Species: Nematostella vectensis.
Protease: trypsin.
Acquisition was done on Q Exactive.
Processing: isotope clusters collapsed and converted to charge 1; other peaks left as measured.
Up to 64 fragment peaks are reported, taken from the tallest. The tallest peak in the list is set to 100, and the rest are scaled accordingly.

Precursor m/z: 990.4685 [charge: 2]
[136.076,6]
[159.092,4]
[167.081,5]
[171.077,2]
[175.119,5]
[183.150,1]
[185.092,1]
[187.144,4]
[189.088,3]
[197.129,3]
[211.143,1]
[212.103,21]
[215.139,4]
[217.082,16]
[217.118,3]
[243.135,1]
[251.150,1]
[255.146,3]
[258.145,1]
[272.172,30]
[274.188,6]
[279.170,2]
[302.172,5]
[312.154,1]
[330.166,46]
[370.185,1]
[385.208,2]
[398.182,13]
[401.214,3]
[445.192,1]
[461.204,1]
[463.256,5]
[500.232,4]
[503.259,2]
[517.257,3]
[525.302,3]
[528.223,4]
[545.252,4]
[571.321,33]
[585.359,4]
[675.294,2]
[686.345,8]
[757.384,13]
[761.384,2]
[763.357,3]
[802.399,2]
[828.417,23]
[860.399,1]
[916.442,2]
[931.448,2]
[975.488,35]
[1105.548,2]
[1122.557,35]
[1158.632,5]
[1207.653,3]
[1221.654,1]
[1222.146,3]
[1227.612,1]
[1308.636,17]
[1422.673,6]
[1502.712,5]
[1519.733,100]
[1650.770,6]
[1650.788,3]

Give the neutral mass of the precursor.
The calculation (m/z − 1.00728) × 2 returns 1978.922 Da.

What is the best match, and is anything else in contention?
* TDIMPNWFFAADGLEPR	very high, 99%

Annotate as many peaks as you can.
159.092 imm W | 175.119 y1 | 189.088 a2 | 212.103 internal-PN | 215.139 internal-LE-CO | 217.082 b2 | 243.135 internal-LE | 255.146 y2-NH3 | 272.172 y2 | 302.172 a3 | 312.154 b3-H2O | 330.166 b3 | 398.182 internal-PNW | 401.214 y3 | 461.204 b4 | 545.252 internal-PNWF | 571.321 y5 | 686.345 y6 | 757.384 y7 | 763.357 internal-PNWFFA | 828.417 y8 | 975.488 y9 | 1122.557 y10 | 1308.636 y11 | 1422.673 y12 | 1502.712 y13-NH3 | 1519.733 y13 | 1650.770 y14